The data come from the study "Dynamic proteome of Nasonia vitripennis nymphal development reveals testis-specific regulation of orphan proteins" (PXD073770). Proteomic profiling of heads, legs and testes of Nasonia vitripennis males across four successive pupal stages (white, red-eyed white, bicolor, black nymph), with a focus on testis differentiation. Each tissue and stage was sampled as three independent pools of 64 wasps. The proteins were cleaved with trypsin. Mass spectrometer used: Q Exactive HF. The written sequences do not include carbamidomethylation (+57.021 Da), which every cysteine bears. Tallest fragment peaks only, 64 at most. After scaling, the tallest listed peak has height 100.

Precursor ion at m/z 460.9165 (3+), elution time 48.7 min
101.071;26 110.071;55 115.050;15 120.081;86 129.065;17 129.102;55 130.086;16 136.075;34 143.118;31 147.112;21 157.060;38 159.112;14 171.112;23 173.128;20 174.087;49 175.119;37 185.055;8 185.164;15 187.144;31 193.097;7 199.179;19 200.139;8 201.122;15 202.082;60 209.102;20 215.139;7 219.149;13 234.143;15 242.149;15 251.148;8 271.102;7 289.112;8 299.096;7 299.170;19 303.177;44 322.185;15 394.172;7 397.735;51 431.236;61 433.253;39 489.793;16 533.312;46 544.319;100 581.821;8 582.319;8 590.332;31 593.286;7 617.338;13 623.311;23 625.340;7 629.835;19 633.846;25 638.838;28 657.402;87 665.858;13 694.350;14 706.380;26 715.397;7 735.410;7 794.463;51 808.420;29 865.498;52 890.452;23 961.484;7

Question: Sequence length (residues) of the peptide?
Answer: The peptide has 13 residues.

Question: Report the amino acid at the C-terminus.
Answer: Arginine, symbol R.

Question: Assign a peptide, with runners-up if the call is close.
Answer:
- NSNSLAHLLQGAR - 0.99

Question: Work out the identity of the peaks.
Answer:
imm Q 101.071
imm H 110.071
int. GA 129.065
int. SL-CO 173.128
a2 174.087
y1 175.119
b2-NH3 185.055
int. SL 201.122
b2 202.082
int. AH 209.102
int. LQ 242.149
int. HL 251.148
int. SNS-H2O 271.102
int. SNS 289.112
b3-NH3 299.096
int. LQG 299.170
y3 303.177
int. LAH 322.185
y7++ 397.735
y4 431.236
y8++ 433.253
y9++ 489.793
y10++ 533.312
y5 544.319
y11-NH3++ 581.821
y11-NH3++ isotope 582.319
y11++ 590.332
y12-NH3++ 625.340
y12++ 633.846
y6 657.402
y7 794.463
y8 865.498

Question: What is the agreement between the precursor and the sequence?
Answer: With a calculated m/z of 460.9163, the error comes to +0.5 ppm.

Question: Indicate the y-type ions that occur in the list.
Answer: y1, y3, y4, y5, y6, y7, y8, y9, y10, y11 and y12.